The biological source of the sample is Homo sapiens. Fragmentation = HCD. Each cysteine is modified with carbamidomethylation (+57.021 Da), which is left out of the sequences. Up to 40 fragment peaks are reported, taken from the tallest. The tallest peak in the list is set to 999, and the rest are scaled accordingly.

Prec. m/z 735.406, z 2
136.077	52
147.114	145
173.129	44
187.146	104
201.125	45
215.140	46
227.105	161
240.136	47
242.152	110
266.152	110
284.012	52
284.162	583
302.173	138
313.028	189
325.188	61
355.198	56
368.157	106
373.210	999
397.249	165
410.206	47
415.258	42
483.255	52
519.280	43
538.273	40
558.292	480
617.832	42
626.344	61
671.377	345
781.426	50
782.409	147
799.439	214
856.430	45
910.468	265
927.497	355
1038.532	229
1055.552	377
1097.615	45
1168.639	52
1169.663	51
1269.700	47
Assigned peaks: y1 (147.114) | y3 (373.210) | y5 (558.292) | y8 (927.497) | y9 (1055.552) | y10 (1168.639) | b2 (201.125) | b3 (302.173) | b4 (415.258) | b6 (671.377) | b7 (799.439) | y3-H2O (355.198) | y4-H2O (483.255) | y8-NH3 (910.468) | y9-NH3 (1038.532) | y9-H2O(2+) (519.280) | y11-H2O(2+) (626.344) | b3-H2O (284.162) | b4-H2O (397.249) | b7-H2O (781.426) | b7-NH3 (782.409) | a2 (173.129) | int(TL-CO) (187.146) | int(TL) (215.140) | int(PE) (227.105) | int(LQ) (242.152)
Leading candidate: LSTLQQQLGQPEK
Estimated confidence: secure, 99%
Intensity explained: 85%
Bond coverage: 9 of 12
Taxon: Homo sapiens
Precursor neutral mass: 1468.797 Da